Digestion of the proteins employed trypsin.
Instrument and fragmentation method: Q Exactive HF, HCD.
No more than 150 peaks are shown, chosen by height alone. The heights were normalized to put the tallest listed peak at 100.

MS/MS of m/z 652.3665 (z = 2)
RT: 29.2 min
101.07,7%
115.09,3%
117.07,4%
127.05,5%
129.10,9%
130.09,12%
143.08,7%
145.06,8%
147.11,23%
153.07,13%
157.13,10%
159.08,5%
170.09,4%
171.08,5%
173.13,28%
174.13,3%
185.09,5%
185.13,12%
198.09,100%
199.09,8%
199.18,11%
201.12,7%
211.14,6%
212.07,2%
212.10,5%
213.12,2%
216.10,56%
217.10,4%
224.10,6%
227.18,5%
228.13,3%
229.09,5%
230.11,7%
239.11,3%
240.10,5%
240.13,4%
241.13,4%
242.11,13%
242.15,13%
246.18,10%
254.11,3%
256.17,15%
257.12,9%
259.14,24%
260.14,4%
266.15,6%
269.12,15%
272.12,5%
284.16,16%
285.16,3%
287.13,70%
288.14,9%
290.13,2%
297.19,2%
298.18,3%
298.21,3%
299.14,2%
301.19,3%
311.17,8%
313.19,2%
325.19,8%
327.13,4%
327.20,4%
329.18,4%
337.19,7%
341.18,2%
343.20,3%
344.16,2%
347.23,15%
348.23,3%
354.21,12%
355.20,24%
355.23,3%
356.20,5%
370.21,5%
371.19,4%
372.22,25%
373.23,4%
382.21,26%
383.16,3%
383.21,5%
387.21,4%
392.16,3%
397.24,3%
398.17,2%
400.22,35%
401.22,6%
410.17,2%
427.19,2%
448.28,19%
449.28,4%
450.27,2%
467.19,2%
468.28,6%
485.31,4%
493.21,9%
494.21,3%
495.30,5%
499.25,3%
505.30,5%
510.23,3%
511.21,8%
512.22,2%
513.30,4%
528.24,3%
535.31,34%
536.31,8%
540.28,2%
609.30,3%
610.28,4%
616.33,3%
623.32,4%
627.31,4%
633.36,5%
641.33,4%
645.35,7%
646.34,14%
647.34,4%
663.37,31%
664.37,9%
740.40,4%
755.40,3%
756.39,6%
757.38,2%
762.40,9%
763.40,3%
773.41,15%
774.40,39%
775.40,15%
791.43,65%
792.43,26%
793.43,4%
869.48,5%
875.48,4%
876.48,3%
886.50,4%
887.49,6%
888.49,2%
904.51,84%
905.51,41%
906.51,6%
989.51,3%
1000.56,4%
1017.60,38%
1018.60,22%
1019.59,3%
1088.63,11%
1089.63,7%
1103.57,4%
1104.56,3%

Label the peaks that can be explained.
* 101.07 = Q immonium
* 115.09 = internal AA-CO
* 117.07 = a2
* 127.05 = b2-H2O
* 129.10 = y1-H2O
* 130.09 = y1-NH3
* 143.08 = internal AA
* 145.06 = b2
* 147.11 = y1
* 157.13 = internal AL-CO
* 159.08 = internal SA
* 173.13 = internal TV-CO
* 174.13 = internal TV-CO iso1
* 185.13 = internal AL
* 198.09 = b3-H2O
* 199.09 = b3-H2O iso1
* 199.18 = internal LI-CO
* 201.12 = internal TV
* 212.10 = internal SAA-H2O
* 216.10 = b3
* 217.10 = b3 iso1
* 227.18 = internal LI
* 230.11 = internal SAA
* 242.15 = internal IQ
* 246.18 = y2
* 256.17 = internal AAL
* 257.12 = internal QQ
* 259.14 = a4
* 260.14 = a4 iso1
* 269.12 = b4-H2O
* 272.12 = internal STT-H2O
* 287.13 = b4
* 288.14 = b4 iso1
* 290.13 = internal STT
* 298.21 = internal ALI
* 343.20 = internal SAAL
* 344.16 = internal QQS
* 347.23 = y3
* 348.23 = y3 iso1
* 355.23 = internal LIQ
* 370.21 = internal IQQ
* 372.22 = a5
* 373.23 = a5 iso1
* 382.21 = b5-H2O
* 383.21 = b5-H2O iso1
* 387.21 = y7-H2O++
* 400.22 = b5
* 401.22 = b5 iso1
* 448.28 = y4
* 449.28 = y4 iso1
* 485.31 = a6
* 495.30 = b6-H2O
* 513.30 = b6
* 535.31 = y5
* 536.31 = y5 iso1
* 645.35 = y6-H2O
* 646.34 = y6-NH3
* 647.34 = y6-NH3 iso1
* 663.37 = y6
* 664.37 = y6 iso1
* 773.41 = y7-H2O
* 774.40 = y7-NH3
* 775.40 = y7-NH3 iso1
* 791.43 = y7
* 792.43 = y7 iso1
* 793.43 = y7 iso2
* 886.50 = y8-H2O
* 887.49 = y8-NH3
* 888.49 = y8-NH3 iso1
* 904.51 = y8
* 905.51 = y8 iso1
* 906.51 = y8 iso2
* 1000.56 = y9-NH3
* 1017.60 = y9
* 1018.60 = y9 iso1
* 1088.63 = y10
* 1089.63 = y10 iso1

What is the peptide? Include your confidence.
GSAALIQQSTTVK
How sure: high

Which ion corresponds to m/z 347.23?
m/z 347.23 is labelled y3, which refers to the last 3 residues (TVK), charge 1+.

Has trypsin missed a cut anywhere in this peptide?
It has none.

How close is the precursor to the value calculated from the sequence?
The theoretical m/z is 652.3644, which gives an error of +3.2 ppm.